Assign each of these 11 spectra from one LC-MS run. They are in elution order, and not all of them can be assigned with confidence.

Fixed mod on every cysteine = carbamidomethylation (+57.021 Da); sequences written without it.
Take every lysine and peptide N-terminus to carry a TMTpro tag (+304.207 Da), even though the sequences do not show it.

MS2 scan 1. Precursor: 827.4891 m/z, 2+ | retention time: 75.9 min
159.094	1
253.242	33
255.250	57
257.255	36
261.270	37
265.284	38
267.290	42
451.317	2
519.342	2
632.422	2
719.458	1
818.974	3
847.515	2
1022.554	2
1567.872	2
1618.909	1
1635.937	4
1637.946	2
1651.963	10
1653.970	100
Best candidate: TLLSQNQGGK (0.90)
Modified residues: only the fixed ones | Molecular formula: C59[13C]14H126N16[15N]4O22 | Error: -4.2 ppm | Bonds covered: 5 of 9
Peak assignments:
159.094	1	unknown
253.242	33	unknown
255.250	57	unknown
257.255	36	unknown
261.270	37	unknown
265.284	38	unknown
267.290	42	unknown
451.317	2	y(1)
519.342	2	b(2)
632.422	2	b(3)
719.458	1	b(4)
818.974	3	prec-NH3 2+
847.515	2	b(5)
1022.554	2	y(7)
1567.872	2	unknown
1618.909	1	unknown
1635.937	4	unknown
1637.946	2	unknown
1651.963	10	unknown
1653.970	100	prec

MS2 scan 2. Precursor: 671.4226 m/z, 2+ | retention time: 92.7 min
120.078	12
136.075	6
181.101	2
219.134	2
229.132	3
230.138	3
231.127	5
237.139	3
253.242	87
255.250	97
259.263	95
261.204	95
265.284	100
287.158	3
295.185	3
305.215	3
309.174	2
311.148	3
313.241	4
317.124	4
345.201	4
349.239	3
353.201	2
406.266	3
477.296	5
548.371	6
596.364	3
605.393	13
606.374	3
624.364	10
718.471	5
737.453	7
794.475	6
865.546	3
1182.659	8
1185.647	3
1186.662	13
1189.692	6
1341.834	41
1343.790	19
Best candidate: TAFLGPK (0.65)
Peak assignments:
120.078	12	immonium F
136.075	6	unknown
181.101	2	unknown
219.134	2	unknown
229.132	3	unknown
230.138	3	unknown
231.127	5	unknown
237.139	3	unknown
253.242	87	unknown
255.250	97	unknown
259.263	95	unknown
261.204	95	unknown
265.284	100	unknown
287.158	3	unknown
295.185	3	unknown
305.215	3	tag ion
309.174	2	unknown
311.148	3	unknown
313.241	4	unknown
317.124	4	unknown
345.201	4	unknown
349.239	3	unknown
353.201	2	unknown
406.266	3	b(1)
477.296	5	b(2)
548.371	6	y(2)
596.364	3	a(3)
605.393	13	y(3)
606.374	3	unknown
624.364	10	b(3)
718.471	5	y(4)
737.453	7	b(4)
794.475	6	b(5)
865.546	3	y(5)
1182.659	8	unknown
1185.647	3	unknown
1186.662	13	unknown
1189.692	6	unknown
1341.834	41	prec
1343.790	19	unknown

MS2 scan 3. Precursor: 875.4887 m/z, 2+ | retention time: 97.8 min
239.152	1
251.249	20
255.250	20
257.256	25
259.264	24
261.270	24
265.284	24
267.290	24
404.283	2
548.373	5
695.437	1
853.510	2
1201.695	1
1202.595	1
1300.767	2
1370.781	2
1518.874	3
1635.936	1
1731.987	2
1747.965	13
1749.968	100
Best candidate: VSTSSMGTFPK (0.90)
Modified residues: only the fixed ones | Molecular formula: C65[13C]14H130N14[15N]4O23S | Error: +0.0 ppm | Bonds covered: 4 of 10
Peak assignments:
239.152	1	unknown
251.249	20	unknown
255.250	20	unknown
257.256	25	unknown
259.264	24	unknown
261.270	24	unknown
265.284	24	unknown
267.290	24	unknown
404.283	2	b(1)
548.373	5	y(2)
695.437	1	y(3)
853.510	2	y(5)
1201.695	1	unknown
1202.595	1	b(9)
1300.767	2	unknown
1370.781	2	unknown
1518.874	3	unknown
1635.936	1	unknown
1731.987	2	unknown
1747.965	13	unknown
1749.968	100	prec

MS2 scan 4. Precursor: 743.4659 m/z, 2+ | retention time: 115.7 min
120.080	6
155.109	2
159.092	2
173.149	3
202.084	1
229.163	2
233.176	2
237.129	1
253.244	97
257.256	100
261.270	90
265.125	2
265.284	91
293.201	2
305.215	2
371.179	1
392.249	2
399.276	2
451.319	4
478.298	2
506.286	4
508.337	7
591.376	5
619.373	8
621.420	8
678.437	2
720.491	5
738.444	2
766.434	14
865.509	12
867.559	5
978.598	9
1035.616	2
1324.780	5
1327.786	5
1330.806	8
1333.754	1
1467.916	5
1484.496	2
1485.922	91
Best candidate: SNIFVIGK (0.90)
Modified residues: only the fixed ones | Molecular formula: C57[13C]14H118N12[15N]4O17 | Error: -2.7 ppm | Bonds covered: 7 of 7
Peak assignments:
120.080	6	immonium F
155.109	2	unknown
159.092	2	unknown
173.149	3	unknown
202.084	1	unknown
229.163	2	unknown
233.176	2	unknown
237.129	1	unknown
253.244	97	unknown
257.256	100	unknown
261.270	90	unknown
265.125	2	unknown
265.284	91	unknown
293.201	2	unknown
305.215	2	tag ion
371.179	1	unknown
392.249	2	b(1)
399.276	2	unknown
451.319	4	y(1)
478.298	2	a(2)
506.286	4	b(2)
508.337	7	y(2)
591.376	5	a(3)
619.373	8	b(3)
621.420	8	y(3)
678.437	2	unknown
720.491	5	y(4)
738.444	2	a(4)
766.434	14	b(4)
865.509	12	b(5)
867.559	5	y(5)
978.598	9	b(6)
1035.616	2	b(7)
1324.780	5	unknown
1327.786	5	unknown
1330.806	8	unknown
1333.754	1	unknown
1467.916	5	unknown
1484.496	2	unknown
1485.922	91	prec

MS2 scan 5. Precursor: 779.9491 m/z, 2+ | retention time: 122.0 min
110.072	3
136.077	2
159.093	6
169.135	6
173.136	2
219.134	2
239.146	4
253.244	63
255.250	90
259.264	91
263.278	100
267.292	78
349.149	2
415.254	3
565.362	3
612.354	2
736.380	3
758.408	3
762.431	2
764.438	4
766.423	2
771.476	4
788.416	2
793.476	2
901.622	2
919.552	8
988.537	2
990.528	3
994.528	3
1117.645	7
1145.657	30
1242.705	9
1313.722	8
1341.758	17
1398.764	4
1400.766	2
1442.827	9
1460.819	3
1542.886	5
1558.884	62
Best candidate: unassigned

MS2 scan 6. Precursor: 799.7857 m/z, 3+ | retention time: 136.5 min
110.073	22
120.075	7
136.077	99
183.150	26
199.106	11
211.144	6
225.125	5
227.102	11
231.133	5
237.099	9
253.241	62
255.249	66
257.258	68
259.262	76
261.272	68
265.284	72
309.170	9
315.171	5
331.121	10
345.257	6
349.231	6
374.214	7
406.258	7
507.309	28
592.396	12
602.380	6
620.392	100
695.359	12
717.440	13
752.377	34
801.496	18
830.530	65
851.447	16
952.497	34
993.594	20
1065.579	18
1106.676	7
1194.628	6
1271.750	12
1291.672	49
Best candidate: TTIPIYLPEITVGPHQGTR (0.99)
Modified residues: only the fixed ones | Molecular formula: C103[13C]7H178N26[15N]2O31 | Error: -1.5 ppm | Bonds covered: 13 of 18
Peak assignments:
110.073	22	immonium H
120.075	7	unknown
136.077	99	immonium Y
183.150	26	int(IP-CO)
199.106	11	int(PE-CO)
211.144	6	int(IP)
225.125	5	unknown
227.102	11	int(PE)
231.133	5	unknown
237.099	9	unknown
253.241	62	unknown
255.249	66	unknown
257.258	68	unknown
259.262	76	unknown
261.272	68	unknown
265.284	72	unknown
309.170	9	unknown
315.171	5	unknown
331.121	10	unknown
345.257	6	unknown
349.231	6	unknown
374.214	7	unknown
406.258	7	b(1)
507.309	28	b(2)
592.396	12	a(3)
602.380	6	b(3)-H2O
620.392	100	b(3)
695.359	12	y(6)
717.440	13	b(4)
752.377	34	y(7)
801.496	18	unknown
830.530	65	b(5)
851.447	16	y(8)
952.497	34	y(9)
993.594	20	b(6)
1065.579	18	y(10)
1106.676	7	b(7)
1194.628	6	y(11)
1271.750	12	unknown
1291.672	49	y(12)

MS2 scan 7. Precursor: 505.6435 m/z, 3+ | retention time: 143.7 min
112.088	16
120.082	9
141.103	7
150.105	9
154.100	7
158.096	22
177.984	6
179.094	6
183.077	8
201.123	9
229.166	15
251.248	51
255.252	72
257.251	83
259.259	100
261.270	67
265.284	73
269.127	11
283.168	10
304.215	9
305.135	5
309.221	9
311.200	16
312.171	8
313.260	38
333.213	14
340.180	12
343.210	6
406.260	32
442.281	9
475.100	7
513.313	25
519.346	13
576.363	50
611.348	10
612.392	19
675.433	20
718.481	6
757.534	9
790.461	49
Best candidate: TLGVDLVALAT(-h2o)R (0.85)
Modified residues: dehydration on T11 | Molecular formula: C62[13C]7H120N16[15N]2O19 | Error: -4.3 ppm | Bonds covered: 7 of 11
Peak assignments:
112.088	16	immonium R-NH3
120.082	9	unknown
141.103	7	unknown
150.105	9	unknown
154.100	7	unknown
158.096	22	unknown
177.984	6	unknown
179.094	6	unknown
183.077	8	unknown
201.123	9	unknown
229.166	15	unknown
251.248	51	unknown
255.252	72	unknown
257.251	83	unknown
259.259	100	unknown
261.270	67	unknown
265.284	73	unknown
269.127	11	unknown
283.168	10	unknown
304.215	9	unknown
305.135	5	unknown
309.221	9	unknown
311.200	16	unknown
312.171	8	y(3)-NH3
313.260	38	unknown
333.213	14	unknown
340.180	12	unknown
343.210	6	unknown
406.260	32	b(1)
442.281	9	y(4)
475.100	7	unknown
513.313	25	y(5)
519.346	13	b(2)
576.363	50	b(3)
611.348	10	unknown
612.392	19	unknown
675.433	20	b(4)
718.481	6	unknown
757.534	9	unknown
790.461	49	b(5)

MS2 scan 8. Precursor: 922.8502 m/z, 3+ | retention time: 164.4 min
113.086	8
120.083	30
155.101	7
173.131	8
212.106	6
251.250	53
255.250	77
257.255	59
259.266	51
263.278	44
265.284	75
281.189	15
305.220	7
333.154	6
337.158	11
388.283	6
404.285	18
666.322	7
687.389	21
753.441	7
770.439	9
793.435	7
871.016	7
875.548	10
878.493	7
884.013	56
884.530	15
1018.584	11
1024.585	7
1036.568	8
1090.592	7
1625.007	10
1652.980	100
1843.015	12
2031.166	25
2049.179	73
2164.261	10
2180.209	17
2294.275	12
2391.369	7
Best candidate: VPADTFTALKNPNAMLVNLE (0.65)
Peak assignments:
113.086	8	unknown
120.083	30	immonium F
155.101	7	unknown
173.131	8	unknown
212.106	6	unknown
251.250	53	unknown
255.250	77	unknown
257.255	59	unknown
259.266	51	unknown
263.278	44	unknown
265.284	75	unknown
281.189	15	unknown
305.220	7	unknown
333.154	6	unknown
337.158	11	unknown
388.283	6	unknown
404.285	18	b(1)
666.322	7	unknown
687.389	21	b(4)
753.441	7	unknown
770.439	9	b(5)-H2O
793.435	7	unknown
871.016	7	unknown
875.548	10	unknown
878.493	7	unknown
884.013	56	b(11) 2+
884.530	15	unknown
1018.584	11	unknown
1024.585	7	unknown
1036.568	8	b(7)
1090.592	7	b(15) 2+
1625.007	10	unknown
1652.980	100	b(10)
1843.015	12	unknown
2031.166	25	b(14)-H2O
2049.179	73	b(14)
2164.261	10	unknown
2180.209	17	b(15)
2294.275	12	unknown
2391.369	7	unknown

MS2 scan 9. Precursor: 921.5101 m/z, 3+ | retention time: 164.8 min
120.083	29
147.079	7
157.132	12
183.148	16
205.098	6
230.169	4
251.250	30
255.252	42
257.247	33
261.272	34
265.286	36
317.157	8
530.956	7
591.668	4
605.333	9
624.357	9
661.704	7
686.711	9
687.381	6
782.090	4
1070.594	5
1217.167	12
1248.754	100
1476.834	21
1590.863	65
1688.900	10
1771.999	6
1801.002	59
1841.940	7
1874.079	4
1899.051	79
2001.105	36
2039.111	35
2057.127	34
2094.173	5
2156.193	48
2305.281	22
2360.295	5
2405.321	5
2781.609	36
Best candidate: GENPNKPMNPLVTGVFGAIAGA (0.65)
Peak assignments:
120.083	29	immonium F
147.079	7	y(2)
157.132	12	unknown
183.148	16	unknown
205.098	6	unknown
230.169	4	unknown
251.250	30	unknown
255.252	42	unknown
257.247	33	unknown
261.272	34	unknown
265.286	36	unknown
317.157	8	unknown
530.956	7	unknown
591.668	4	unknown
605.333	9	b(3)
624.357	9	unknown
661.704	7	unknown
686.711	9	unknown
687.381	6	unknown
782.090	4	unknown
1070.594	5	b(15)-NH3 2+
1217.167	12	unknown
1248.754	100	b(6)
1476.834	21	b(8)
1590.863	65	b(9)
1688.900	10	unknown
1771.999	6	unknown
1801.002	59	b(11)
1841.940	7	unknown
1874.079	4	unknown
1899.051	79	unknown
2001.105	36	b(13)
2039.111	35	unknown
2057.127	34	unknown
2094.173	5	unknown
2156.193	48	unknown
2305.281	22	unknown
2360.295	5	unknown
2405.321	5	unknown
2781.609	36	unknown

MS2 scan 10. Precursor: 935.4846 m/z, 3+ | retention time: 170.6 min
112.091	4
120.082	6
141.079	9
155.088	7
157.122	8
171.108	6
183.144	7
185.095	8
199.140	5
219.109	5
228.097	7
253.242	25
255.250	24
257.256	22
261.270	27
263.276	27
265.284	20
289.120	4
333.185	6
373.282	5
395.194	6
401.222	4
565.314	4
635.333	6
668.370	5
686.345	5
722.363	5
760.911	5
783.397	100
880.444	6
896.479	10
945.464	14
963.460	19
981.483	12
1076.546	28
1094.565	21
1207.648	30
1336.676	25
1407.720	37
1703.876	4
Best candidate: DGSASGTTLLEALDCILPPTRPTD (0.90)
Modified residues: only the fixed ones | Molecular formula: C113[13C]7H199N29[15N]2O43S | Error: +3.0 ppm | Bonds covered: 11 of 23
Peak assignments:
112.091	4	unknown
120.082	6	unknown
141.079	9	unknown
155.088	7	unknown
157.122	8	unknown
171.108	6	unknown
183.144	7	unknown
185.095	8	unknown
199.140	5	unknown
219.109	5	unknown
228.097	7	unknown
253.242	25	unknown
255.250	24	unknown
257.256	22	unknown
261.270	27	unknown
263.276	27	unknown
265.284	20	unknown
289.120	4	unknown
333.185	6	unknown
373.282	5	unknown
395.194	6	unknown
401.222	4	unknown
565.314	4	unknown
635.333	6	b(4)
668.370	5	unknown
686.345	5	y(6)
722.363	5	b(5)
760.911	5	unknown
783.397	100	y(7)
880.444	6	b(7)
896.479	10	y(8)
945.464	14	unknown
963.460	19	b(8)-H2O
981.483	12	b(8)
1076.546	28	b(9)-H2O
1094.565	21	b(9)
1207.648	30	b(10)
1336.676	25	b(11)
1407.720	37	b(12)
1703.876	4	unknown

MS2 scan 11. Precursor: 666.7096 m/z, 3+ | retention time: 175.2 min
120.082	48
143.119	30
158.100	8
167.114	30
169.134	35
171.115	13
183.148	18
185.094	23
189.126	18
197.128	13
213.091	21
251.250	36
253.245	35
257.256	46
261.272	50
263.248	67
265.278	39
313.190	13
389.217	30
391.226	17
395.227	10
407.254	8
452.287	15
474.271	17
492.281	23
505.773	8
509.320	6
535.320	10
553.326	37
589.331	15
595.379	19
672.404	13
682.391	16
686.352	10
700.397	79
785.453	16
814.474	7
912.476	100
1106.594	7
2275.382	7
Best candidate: FTFPDPPPLSPPVLGL (0.90)
Modified residues: only the fixed ones | Molecular formula: C92[13C]7H149N17[15N]2O24 | Error: -6.4 ppm | Bonds covered: 7 of 15
Peak assignments:
120.082	48	immonium F
143.119	30	unknown
158.100	8	unknown
167.114	30	unknown
169.134	35	unknown
171.115	13	unknown
183.148	18	unknown
185.094	23	unknown
189.126	18	y(2)
197.128	13	unknown
213.091	21	unknown
251.250	36	unknown
253.245	35	unknown
257.256	46	unknown
261.272	50	unknown
263.248	67	unknown
265.278	39	unknown
313.190	13	unknown
389.217	30	unknown
391.226	17	unknown
395.227	10	int(PPLS)
407.254	8	unknown
452.287	15	b(1)
474.271	17	unknown
492.281	23	int(PPPLS)
505.773	8	unknown
509.320	6	unknown
535.320	10	b(2)-H2O
553.326	37	b(2)
589.331	15	int(PPPLSP)
595.379	19	y(6)
672.404	13	a(3)
682.391	16	b(3)-H2O
686.352	10	unknown
700.397	79	b(3)
785.453	16	unknown
814.474	7	unknown
912.476	100	b(5)
1106.594	7	b(7)
2275.382	7	unknown

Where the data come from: The sample was prepared from Cricetulus griseus. Sample details: run type: fraction series; strain: CHO-K1 GS; material: cells; extract: tryptic peptides, high pH reversed-phase fraction; fraction: fraction 4. Proteolysis: trypsin. Instrument: timsTOF Pro.